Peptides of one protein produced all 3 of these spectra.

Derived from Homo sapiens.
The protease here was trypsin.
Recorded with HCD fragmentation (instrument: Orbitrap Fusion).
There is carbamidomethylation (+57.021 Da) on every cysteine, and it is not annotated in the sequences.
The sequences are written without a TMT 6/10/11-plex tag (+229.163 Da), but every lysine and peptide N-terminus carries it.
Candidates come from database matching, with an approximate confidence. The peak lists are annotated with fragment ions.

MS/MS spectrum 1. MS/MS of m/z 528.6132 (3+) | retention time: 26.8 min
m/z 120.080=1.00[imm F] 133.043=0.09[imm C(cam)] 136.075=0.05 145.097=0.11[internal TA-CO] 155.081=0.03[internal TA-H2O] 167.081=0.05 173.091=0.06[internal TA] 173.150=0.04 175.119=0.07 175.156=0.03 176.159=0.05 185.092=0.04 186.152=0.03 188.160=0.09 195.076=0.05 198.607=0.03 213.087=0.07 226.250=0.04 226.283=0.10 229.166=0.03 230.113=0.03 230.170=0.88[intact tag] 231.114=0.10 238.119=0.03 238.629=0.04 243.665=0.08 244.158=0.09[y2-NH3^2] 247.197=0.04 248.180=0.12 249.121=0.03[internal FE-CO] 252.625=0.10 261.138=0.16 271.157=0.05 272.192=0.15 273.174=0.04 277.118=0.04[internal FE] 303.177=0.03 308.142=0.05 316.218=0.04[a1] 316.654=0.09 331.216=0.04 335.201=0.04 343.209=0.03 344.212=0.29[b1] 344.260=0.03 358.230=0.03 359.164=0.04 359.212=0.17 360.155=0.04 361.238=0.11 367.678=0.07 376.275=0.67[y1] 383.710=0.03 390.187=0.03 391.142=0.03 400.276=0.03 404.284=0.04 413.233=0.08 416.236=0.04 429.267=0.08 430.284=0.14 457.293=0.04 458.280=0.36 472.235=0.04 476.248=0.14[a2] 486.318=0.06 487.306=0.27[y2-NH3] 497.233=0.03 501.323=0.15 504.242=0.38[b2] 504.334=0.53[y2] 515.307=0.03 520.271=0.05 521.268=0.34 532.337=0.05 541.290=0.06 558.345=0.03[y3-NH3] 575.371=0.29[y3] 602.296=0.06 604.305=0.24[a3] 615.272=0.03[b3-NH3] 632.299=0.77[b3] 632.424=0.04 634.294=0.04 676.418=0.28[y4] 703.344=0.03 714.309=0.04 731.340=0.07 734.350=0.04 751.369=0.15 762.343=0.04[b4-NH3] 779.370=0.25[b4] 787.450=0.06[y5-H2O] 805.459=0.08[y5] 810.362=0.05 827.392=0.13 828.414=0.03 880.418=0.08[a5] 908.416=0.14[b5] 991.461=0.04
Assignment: NCQFETAQK (0.99)

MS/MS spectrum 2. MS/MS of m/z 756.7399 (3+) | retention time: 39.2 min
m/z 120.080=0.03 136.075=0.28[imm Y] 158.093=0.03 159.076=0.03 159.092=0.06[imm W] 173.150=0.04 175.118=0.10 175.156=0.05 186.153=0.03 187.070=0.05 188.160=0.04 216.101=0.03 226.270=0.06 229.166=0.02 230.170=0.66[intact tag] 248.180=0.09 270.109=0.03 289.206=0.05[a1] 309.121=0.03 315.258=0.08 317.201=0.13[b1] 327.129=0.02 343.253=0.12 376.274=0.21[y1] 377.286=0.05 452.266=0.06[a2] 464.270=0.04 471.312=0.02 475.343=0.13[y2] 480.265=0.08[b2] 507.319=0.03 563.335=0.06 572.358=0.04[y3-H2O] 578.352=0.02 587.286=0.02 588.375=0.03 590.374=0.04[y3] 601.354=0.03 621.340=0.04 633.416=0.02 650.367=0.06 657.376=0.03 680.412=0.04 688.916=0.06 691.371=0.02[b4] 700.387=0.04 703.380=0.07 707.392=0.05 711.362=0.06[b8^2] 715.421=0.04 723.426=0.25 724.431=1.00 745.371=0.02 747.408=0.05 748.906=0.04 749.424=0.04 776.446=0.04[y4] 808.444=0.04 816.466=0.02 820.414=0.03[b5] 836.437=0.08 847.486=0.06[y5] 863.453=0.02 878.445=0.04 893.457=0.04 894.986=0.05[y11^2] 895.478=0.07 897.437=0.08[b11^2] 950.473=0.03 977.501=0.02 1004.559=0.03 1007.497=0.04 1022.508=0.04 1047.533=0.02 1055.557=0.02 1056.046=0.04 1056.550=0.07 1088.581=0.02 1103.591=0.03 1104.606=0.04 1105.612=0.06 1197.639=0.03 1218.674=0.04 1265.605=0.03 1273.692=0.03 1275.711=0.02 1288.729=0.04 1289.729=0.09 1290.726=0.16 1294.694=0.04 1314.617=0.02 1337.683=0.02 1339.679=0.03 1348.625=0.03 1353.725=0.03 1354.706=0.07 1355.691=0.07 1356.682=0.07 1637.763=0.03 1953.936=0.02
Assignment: SYPNEEKDAWDVK (0.99)

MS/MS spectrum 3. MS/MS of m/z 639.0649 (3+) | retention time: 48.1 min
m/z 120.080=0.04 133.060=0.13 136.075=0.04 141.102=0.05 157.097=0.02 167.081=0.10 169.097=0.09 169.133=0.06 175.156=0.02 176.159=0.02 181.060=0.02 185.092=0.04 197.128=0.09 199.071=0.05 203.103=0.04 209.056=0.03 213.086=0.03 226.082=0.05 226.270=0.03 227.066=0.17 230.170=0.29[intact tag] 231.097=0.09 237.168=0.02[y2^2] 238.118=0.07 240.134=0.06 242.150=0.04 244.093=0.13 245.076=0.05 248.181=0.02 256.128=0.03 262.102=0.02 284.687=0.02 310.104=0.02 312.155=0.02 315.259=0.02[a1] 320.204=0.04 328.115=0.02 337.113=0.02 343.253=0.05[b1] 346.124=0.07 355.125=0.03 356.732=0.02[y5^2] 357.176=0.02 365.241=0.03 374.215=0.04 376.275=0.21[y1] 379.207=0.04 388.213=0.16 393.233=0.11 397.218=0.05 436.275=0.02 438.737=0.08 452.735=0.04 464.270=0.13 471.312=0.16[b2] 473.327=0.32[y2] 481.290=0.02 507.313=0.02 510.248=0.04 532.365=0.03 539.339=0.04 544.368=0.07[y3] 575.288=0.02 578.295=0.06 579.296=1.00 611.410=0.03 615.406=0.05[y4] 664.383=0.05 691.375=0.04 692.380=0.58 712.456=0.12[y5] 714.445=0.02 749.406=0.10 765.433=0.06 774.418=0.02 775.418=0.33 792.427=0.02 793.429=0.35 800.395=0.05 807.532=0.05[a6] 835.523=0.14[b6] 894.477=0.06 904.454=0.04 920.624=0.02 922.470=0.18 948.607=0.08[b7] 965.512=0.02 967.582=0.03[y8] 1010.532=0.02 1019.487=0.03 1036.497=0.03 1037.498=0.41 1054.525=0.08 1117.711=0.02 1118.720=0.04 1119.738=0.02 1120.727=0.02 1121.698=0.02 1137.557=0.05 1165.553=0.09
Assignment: LQPAPVIPSAPAAPK (0.99)

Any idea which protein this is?
Disintegrin and metalloproteinase domain-containing protein 17 (ADAM17, P78536).

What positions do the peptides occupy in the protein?
SYPNEEKDAWDVK (303-315), NCQFETAQK (524-532), LQPAPVIPSAPAAPK (739-753).

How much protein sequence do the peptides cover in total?
Sequence coverage: 37/824 residues, 4%.